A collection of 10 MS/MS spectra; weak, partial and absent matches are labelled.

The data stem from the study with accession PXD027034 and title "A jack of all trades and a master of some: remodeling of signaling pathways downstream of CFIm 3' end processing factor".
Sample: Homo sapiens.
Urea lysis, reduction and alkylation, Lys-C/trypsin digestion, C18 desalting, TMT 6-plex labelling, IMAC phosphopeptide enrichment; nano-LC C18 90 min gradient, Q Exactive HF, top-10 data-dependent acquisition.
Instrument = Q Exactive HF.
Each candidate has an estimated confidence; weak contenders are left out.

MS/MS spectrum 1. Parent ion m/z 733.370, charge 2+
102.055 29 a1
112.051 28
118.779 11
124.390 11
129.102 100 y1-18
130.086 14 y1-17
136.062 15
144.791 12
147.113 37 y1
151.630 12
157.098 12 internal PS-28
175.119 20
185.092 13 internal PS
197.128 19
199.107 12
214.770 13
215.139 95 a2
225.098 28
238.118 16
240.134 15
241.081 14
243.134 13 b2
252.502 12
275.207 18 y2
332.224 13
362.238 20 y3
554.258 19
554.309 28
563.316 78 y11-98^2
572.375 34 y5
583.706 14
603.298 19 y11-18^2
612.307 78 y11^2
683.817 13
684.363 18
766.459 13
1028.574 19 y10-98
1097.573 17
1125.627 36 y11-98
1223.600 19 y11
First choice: EIPSATQS[Phospho]PISKK (0.65); alternatively EIPSAT[Phospho]QSPISKK (0.25); alternatively EIPS[Phospho]ATQSPISKK (0.05)
The peaks do not settle the modification site.
Organism: Homo sapiens

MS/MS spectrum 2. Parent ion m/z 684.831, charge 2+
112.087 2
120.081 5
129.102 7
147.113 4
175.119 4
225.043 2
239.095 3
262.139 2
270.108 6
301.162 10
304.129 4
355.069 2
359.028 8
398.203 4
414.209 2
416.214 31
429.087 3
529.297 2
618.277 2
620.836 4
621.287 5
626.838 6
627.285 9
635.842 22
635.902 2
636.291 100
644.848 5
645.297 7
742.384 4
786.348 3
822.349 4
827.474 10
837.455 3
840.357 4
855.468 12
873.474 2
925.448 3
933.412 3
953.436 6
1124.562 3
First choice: unassigned

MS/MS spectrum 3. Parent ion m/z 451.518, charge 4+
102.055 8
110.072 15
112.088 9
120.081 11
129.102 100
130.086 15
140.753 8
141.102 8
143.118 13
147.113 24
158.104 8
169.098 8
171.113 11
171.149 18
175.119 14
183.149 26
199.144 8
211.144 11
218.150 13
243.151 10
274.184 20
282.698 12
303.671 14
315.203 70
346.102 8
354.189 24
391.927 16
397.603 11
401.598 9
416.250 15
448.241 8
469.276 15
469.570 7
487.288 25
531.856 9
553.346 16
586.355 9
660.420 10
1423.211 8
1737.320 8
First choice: not identified

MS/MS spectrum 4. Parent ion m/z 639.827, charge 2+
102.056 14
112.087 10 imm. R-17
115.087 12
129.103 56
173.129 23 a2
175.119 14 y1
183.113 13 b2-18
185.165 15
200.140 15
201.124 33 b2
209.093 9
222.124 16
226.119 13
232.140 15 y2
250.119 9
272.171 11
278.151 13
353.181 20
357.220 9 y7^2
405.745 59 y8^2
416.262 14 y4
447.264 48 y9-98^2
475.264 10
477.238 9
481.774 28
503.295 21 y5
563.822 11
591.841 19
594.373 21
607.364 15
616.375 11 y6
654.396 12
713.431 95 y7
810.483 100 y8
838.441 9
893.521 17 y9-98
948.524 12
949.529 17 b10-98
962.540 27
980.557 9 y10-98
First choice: LSST[Phospho]PPLSALGR (0.95)
Organism: Homo sapiens
Order not fixed by the main ion series: L1-S2, S3-T4, A9-L10

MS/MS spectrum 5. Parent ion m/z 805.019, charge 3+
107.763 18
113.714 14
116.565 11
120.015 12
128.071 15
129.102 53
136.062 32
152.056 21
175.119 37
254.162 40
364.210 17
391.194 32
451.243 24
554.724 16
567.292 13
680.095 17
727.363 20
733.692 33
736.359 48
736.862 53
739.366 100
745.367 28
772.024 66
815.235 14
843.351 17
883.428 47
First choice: none found

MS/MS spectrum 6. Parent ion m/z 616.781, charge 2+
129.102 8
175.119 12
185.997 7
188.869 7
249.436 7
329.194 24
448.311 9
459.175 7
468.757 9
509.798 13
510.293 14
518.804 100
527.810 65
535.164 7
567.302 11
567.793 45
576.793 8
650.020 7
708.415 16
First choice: not identified

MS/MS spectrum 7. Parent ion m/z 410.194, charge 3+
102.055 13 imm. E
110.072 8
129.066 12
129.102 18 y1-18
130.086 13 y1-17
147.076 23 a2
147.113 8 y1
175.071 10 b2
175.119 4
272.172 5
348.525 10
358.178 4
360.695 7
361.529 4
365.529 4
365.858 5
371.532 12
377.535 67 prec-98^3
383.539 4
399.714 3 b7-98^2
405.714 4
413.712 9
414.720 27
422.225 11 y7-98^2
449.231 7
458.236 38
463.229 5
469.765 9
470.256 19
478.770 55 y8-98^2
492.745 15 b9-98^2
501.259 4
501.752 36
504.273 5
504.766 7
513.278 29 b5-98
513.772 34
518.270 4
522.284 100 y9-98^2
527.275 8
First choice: SSLS[Phospho]RERGEK (0.99)
Organism: Homo sapiens
Order not fixed by the main ion series: L3-E9

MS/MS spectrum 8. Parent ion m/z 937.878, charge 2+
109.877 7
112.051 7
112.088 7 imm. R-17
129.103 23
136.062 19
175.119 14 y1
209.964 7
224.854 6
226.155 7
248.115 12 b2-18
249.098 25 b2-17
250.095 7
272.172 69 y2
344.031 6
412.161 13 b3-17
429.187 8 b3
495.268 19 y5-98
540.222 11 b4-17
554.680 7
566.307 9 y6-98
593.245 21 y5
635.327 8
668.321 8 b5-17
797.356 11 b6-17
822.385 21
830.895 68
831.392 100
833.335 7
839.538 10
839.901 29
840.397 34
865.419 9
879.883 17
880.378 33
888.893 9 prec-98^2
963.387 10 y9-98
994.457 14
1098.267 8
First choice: QHYQKET[Phospho]ESAPGS[Phospho]PR (0.50); alternatively QHYQKETES[Phospho]APGS[Phospho]PR (0.45)
The peaks do not settle the modification site.
Organism: Homo sapiens

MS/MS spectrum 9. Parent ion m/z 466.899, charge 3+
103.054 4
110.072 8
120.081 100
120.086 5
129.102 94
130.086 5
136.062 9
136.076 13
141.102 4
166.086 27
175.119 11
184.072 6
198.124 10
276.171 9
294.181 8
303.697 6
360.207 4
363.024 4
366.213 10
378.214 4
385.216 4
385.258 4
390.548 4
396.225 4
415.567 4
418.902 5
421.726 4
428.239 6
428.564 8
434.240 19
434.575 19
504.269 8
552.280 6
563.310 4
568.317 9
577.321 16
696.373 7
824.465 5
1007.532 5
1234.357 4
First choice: none found

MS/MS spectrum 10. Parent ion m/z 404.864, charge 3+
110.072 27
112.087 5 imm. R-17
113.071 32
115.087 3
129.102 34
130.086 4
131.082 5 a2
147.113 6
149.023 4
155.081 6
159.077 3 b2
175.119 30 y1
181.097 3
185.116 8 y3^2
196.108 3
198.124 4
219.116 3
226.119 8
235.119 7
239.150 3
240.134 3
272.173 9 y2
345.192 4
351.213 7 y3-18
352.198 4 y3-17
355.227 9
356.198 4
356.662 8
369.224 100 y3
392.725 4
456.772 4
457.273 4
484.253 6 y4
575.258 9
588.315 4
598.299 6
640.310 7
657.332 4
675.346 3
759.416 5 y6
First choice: ASS[Phospho]KFKDPPR (0.85); alternatively AS[Phospho]SKFKDPPR (0.10)
The peaks do not settle the modification site.
Organism: Homo sapiens
Order not fixed by the main ion series: A1-S2, S3-K4, F5-K6